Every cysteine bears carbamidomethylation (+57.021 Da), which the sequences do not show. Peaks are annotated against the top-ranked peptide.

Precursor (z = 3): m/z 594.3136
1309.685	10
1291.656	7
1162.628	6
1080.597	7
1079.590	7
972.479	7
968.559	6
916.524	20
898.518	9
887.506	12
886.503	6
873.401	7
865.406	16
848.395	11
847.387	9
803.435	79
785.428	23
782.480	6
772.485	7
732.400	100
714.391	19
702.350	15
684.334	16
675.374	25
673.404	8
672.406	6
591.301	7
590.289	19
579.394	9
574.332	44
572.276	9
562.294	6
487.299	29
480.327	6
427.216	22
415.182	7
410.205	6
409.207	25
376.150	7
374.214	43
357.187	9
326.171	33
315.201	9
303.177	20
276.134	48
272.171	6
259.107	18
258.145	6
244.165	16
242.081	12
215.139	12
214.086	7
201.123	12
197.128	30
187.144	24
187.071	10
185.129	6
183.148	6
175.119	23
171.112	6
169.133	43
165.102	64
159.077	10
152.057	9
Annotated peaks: 175.119: y1+ +R, 303.177: y3+ +GA, 374.214: y4+ +A, 487.299: y5+ +L, 574.332: y6+ +S, 675.374: y7+ +T, 732.400: y8+ +G, 803.435: y9+ +A, 916.524: y10+ +L, 1079.590: y11+ +Y, 1309.685: y13+ +ET, 276.134: b2+ +FQ, 702.350: b6+, 865.406: b7+ +Y, 357.187: y4-NH3+, 714.391: y8-H2O+, 785.428: y9-H2O+, 898.518: y10-H2O+, 1162.628: y12-H2O+, 1291.656: y13-H2O+, 259.107: b2-NH3+, 684.334: b6-H2O+, 847.387: b7-H2O+, 848.395: b7-NH3+, 159.077: int(GT), 169.133: int(PV-CO), 185.129: int(LA), 197.128: int(PV), 201.123: int(SL), 326.171: int(PVE), 427.216: int(PVET), 1080.597: y11+ isotope
ID: FQPVETYLAGTSLAGAR
Confidence: firm, 99%
Modifications: none
Chemical formula: C80H125N21O25
Calculated mass: 1779.9155 Da
Mass error: +1.9 ppm
Bonds covered: 12 of 16
Neutral mass: 1779.919 Da
Order not shown by the fragments: F1-Q2, P3-V4, E5-T6, G15-A16

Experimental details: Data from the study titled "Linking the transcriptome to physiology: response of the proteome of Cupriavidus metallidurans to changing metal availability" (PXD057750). Sample: Cupriavidus metallidurans CH34. Sample details: medium: Tris-buffered mineral salt medium with sodium gluconate. Peptides were produced with trypsin as the protease. Instrument = Orbitrap Exploris 480; fragmentation = HCD.